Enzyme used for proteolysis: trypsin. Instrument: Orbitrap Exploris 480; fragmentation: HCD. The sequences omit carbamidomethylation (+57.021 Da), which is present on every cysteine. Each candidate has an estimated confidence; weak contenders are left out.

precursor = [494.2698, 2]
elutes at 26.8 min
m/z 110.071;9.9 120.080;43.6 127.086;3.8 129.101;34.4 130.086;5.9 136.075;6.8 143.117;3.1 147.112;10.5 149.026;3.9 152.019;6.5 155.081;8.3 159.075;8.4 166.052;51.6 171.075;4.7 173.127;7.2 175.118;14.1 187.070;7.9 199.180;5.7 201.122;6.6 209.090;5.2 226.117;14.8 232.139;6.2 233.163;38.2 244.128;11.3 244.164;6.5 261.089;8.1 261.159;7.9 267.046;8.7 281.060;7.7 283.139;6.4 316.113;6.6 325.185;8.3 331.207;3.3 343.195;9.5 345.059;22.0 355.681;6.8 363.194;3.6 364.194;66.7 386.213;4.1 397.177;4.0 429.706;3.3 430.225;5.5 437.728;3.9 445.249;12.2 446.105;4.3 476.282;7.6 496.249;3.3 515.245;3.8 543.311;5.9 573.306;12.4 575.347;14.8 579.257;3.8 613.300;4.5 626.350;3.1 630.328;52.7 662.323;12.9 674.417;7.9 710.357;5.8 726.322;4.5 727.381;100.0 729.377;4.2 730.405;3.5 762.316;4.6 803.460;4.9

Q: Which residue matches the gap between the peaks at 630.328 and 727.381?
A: It works out to 97.053, which fits proline (P) (residue mass 97.053).

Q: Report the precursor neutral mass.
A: From (m/z − 1.00728) × 2 we get 986.525 Da.

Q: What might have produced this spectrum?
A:
1) IFPGQNVGR (almost certain)

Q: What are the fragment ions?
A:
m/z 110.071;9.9 [n/a] 120.080;43.6 [imm(F)] 127.086;3.8 [int(PG-CO)] 129.101;34.4 [n/a] 130.086;5.9 [n/a] 136.075;6.8 [n/a] 143.117;3.1 [n/a] 147.112;10.5 [n/a] 149.026;3.9 [n/a] 152.019;6.5 [n/a] 155.081;8.3 [int(PG)] 159.075;8.4 [n/a] 166.052;51.6 [n/a] 171.075;4.7 [n/a] 173.127;7.2 [n/a] 175.118;14.1 [y1] 187.070;7.9 [n/a] 199.180;5.7 [n/a] 201.122;6.6 [n/a] 209.090;5.2 [n/a] 226.117;14.8 [n/a] 232.139;6.2 [y2] 233.163;38.2 [a2] 244.128;11.3 [n/a] 244.164;6.5 [n/a] 261.089;8.1 [n/a] 261.159;7.9 [b2] 267.046;8.7 [n/a] 281.060;7.7 [n/a] 283.139;6.4 [int(PGQ)] 316.113;6.6 [n/a] 325.185;8.3 [n/a] 331.207;3.3 [y3] 343.195;9.5 [n/a] 345.059;22.0 [n/a] 355.681;6.8 [y7-NH3 2+] 363.194;3.6 [n/a] 364.194;66.7 [y7 2+] 386.213;4.1 [n/a] 397.177;4.0 [n/a] 429.706;3.3 [n/a] 430.225;5.5 [n/a] 437.728;3.9 [y8 2+] 445.249;12.2 [y4] 446.105;4.3 [n/a] 476.282;7.6 [n/a] 496.249;3.3 [int(PGQNV)] 515.245;3.8 [n/a] 543.311;5.9 [n/a] 573.306;12.4 [y5] 575.347;14.8 [n/a] 579.257;3.8 [n/a] 613.300;4.5 [y6-NH3] 626.350;3.1 [n/a] 630.328;52.7 [y6] 662.323;12.9 [n/a] 674.417;7.9 [n/a] 710.357;5.8 [y7-NH3] 726.322;4.5 [n/a] 727.381;100.0 [y7] 729.377;4.2 [n/a] 730.405;3.5 [n/a] 762.316;4.6 [n/a] 803.460;4.9 [n/a]

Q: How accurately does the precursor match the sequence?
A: Theoretical m/z = 494.2722, thus error = -4.8 ppm.

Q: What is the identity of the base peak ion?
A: m/z 727.381: y7, the last 7 residues (PGQNVGR), charge 1+.